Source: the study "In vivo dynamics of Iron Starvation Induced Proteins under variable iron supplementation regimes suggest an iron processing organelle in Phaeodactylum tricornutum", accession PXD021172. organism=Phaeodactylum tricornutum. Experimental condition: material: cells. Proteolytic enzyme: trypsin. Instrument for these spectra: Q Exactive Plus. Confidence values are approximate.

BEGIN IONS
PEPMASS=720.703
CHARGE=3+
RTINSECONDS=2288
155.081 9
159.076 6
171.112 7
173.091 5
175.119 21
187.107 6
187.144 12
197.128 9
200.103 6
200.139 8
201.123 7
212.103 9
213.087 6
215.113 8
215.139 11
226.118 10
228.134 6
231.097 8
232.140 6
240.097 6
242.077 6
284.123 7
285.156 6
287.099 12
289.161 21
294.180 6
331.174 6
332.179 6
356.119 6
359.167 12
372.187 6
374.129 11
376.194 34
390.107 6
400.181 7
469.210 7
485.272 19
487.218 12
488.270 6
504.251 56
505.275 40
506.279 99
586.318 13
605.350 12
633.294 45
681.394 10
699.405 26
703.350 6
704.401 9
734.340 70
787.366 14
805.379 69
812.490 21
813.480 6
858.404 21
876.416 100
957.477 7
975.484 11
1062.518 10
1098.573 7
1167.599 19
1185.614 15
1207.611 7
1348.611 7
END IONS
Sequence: no confident match
Observed mass: 2159.087 Da